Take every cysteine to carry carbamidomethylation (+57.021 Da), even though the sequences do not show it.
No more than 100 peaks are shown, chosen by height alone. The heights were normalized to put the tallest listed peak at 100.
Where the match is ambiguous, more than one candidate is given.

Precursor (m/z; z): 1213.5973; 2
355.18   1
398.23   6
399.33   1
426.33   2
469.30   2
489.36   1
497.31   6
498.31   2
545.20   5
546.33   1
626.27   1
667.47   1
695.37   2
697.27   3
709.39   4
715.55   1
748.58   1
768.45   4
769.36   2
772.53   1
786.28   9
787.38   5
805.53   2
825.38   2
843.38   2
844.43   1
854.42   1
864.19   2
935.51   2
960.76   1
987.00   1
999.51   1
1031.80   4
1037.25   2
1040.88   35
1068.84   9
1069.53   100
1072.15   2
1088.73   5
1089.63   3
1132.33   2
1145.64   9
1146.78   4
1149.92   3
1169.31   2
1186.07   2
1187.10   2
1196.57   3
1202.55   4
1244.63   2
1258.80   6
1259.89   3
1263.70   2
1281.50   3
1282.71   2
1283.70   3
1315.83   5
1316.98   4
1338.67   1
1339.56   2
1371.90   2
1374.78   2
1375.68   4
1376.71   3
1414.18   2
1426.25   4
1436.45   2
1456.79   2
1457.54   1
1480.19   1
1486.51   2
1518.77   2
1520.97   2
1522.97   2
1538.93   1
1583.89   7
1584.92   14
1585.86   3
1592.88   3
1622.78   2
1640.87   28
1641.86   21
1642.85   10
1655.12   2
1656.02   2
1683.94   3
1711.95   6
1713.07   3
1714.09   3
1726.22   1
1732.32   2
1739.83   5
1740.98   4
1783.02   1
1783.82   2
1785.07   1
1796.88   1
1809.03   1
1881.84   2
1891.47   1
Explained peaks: nothing assigned
Top candidate: no reliable match
Precursor neutral mass: 2425.180 Da

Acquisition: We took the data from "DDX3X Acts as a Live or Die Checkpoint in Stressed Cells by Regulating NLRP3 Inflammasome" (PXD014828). Sample species: Mus musculus. The sample: material: bone marrow-derived macrophages; extract: antibody immunoprecipitate, in-gel trypsin/LysC digest. The peptides come from proteins digested with trypsin. MS instrument: Q Exactive. The fragment scans are low resolution (about ±0.5 m/z).